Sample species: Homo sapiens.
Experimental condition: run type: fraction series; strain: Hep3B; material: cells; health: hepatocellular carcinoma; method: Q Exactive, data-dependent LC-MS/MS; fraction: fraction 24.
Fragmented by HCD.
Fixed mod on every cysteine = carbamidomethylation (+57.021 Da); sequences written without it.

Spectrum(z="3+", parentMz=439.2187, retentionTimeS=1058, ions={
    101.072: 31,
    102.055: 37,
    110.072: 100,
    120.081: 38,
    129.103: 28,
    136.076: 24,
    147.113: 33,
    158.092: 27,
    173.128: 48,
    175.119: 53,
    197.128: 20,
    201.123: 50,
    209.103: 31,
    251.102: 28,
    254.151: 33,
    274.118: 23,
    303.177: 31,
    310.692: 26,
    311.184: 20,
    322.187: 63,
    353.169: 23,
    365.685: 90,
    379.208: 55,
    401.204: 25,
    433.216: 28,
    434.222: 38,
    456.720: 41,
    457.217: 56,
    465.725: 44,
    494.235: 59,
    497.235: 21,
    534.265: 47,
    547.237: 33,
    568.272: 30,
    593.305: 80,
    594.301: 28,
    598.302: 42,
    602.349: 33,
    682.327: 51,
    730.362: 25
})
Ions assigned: a1 101.072, immonium E 102.055, immonium H 110.072, immonium F 120.081, a2 158.092, int. SL-CO 173.128, y1 175.119, int. SL 201.123, int. AH 209.103, y2 322.187, b7-H2O++ 353.169, y6++ 365.685, y3 379.208, y7++ 401.204, prec-H2O+++ 433.216, y8-H2O++ 456.720, y8-NH3++ 457.217, y8++ 465.725, y4 494.235, b5-H2O 497.235, b6-H2O 568.272, y5 593.305, y6 730.362
Call: QGSLEAHVN(+0.98)GFR (99%)
PTMs: deamidation on N9; Precursor error: +2.0 ppm; Backbone bonds with an ion: 8 of 11; Protein: FACT complex subunit SPT16 (SUPT16H, Q9Y5B9); Position in protein: 677-688; Measured neutral mass: 1314.634 Da